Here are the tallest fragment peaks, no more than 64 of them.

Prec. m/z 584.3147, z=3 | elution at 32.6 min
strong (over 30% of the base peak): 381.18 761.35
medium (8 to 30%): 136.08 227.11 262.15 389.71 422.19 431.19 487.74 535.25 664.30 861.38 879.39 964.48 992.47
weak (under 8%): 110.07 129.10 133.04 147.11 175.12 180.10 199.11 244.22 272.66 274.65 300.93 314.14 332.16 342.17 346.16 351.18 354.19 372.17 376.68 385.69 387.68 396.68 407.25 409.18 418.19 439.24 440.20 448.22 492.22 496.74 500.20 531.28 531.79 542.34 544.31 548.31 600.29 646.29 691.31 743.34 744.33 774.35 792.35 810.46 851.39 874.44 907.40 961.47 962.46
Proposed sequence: HGVIHYAVANM(ox)PGAVAK (0.90)
Molecular formula: C78H123N23O21S; Calculated mass: 1749.8985 Da; Precursor mass error: +13.6 ppm; Intensity explained: 10%; Backbone bonds with an ion: 8 of 16; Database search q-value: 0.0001; Protein: Alanine dehydrogenase (ald, A0AAW9JKQ8); Protein's organism: Carnobacterium maltaromaticum; Measured neutral mass: 1749.922 Da
Ions assigned: y1 147.11 | y6 542.34 | b4 407.25 | b5 544.31 | b5^2 272.66 | b6^2 354.19 | b7^2 389.71 | b8^2 439.24 | b10^2 531.79 | y1-H2O 129.10 | y9-CH4SO 810.46 | imm. H 110.07 | imm. Y 136.08
Probably mixed in: RPGGYC(cam)TSLPESGESR, 3+, precursor 584.95. Ions: y1 175.12 | y2 262.15 | y4 448.22 | b5 531.28 | y5 535.25 | y6 664.30 | b6 691.31 | y7 761.35 | b7 792.35 | y8 874.44 | b8 879.39 | y9 961.47 | b9 992.47

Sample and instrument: Sample details: material: bacterial cells; medium: meat simulation medium; time: exponential growth phase. Proteolysis: trypsin. The peptide ions were fragmented by HCD; the mass spectrometer was Q Exactive HF-X.